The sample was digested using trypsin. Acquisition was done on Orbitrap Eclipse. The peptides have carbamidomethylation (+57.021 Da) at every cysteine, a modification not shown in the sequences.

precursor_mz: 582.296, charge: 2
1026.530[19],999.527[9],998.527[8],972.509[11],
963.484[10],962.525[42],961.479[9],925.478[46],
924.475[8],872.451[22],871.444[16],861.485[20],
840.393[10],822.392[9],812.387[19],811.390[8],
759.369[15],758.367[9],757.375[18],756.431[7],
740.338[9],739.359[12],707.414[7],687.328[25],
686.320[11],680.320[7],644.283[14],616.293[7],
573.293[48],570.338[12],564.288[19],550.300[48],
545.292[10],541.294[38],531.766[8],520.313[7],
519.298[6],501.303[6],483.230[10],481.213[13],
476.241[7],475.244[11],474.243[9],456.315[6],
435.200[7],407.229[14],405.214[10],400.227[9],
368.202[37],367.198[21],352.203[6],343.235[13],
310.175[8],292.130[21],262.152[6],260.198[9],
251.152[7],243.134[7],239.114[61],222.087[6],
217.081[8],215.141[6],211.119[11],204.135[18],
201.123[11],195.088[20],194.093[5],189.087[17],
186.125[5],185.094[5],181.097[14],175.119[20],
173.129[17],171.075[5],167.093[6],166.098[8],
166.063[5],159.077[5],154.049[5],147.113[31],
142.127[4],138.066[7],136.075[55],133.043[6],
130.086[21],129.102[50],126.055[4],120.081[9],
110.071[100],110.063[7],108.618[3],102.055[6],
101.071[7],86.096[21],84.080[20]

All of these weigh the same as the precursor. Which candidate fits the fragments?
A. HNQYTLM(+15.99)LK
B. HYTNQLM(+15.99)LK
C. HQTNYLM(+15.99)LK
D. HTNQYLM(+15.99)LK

HTNQYLM(+15.99)LK, listed as D. How many b and y ions does each candidate match? 7 for A, 7 for B, 8 for C and 10 for D.

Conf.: high
Annotation:
y1 +K	147.113
y2 +L	260.198
y3 +M(+15.99)	407.229
y4 +L	520.313
y7 +NQY	925.478
y8 +T	1026.530
b2 +HT	239.114
b4 +NQ	481.213
b5 +Y	644.283
b6 +L	757.375
y1-18	129.102
y1-17	130.086
y3-64	343.235
y4-64	456.315
y7-64	861.485
y8-64	962.525
b6-18	739.359
b6-17	740.338
a2	211.119
precursor-64^2+	550.300
precursor-18^2+	573.293
internal QYL	405.214
imm(K-17)	84.080
imm(L/I)	86.096
imm(Q)	101.071
imm(H)	110.071
imm(Y)	136.075